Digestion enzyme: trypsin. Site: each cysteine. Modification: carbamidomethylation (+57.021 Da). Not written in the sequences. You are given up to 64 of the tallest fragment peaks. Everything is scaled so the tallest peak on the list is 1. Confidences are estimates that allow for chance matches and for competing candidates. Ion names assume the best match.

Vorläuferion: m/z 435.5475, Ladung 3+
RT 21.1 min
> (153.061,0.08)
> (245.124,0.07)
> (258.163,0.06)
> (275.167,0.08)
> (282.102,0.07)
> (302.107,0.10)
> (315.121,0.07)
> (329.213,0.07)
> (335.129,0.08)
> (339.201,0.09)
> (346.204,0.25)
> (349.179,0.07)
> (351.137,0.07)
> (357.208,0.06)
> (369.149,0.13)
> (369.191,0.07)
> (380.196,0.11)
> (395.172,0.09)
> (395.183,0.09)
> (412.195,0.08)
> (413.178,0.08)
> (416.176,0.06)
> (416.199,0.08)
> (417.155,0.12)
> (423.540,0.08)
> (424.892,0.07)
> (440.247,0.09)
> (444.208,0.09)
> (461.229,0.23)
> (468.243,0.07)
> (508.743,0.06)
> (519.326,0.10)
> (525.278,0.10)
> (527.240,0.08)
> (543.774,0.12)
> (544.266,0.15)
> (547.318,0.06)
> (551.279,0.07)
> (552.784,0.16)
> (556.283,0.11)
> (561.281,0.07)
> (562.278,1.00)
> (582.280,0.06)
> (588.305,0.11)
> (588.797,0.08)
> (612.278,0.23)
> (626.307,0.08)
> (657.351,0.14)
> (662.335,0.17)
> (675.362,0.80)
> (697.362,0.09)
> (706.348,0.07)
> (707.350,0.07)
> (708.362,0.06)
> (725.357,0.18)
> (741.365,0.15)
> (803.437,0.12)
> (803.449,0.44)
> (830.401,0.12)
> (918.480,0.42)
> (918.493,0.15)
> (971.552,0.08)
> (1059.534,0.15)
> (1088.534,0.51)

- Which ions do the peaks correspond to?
  562.278 = y5; 675.362 = y6; 803.449 = y7; 346.204 = y3; 461.229 = y4; 612.278 = b5-H2O; 725.357 = b6-H2O; 552.784 = y9++; 918.493 = y8; 544.266 = y5-H2O; 657.351 = y6-H2O; 369.149 = b3-H2O; 543.774 = y9-H2O++; 588.305 = y10++; 444.208 = y4-NH3; 275.167 = y2; 416.176 = int(TDAQ); 357.208 = int(DKL)

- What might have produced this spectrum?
  EAWDKLTDAQK
Conf.: 99%
Other possibilities: none in contention

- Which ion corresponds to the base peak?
  Identity of m/z 562.278: y5 - the last 5 residues (TDAQK), charge 1+.

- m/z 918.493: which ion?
  At m/z 918.493 the ion is y8, which denotes the last 8 residues (DKLTDAQK), charge 1+.

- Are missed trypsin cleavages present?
  The missed-cleavage count is 1, with no cut after K5.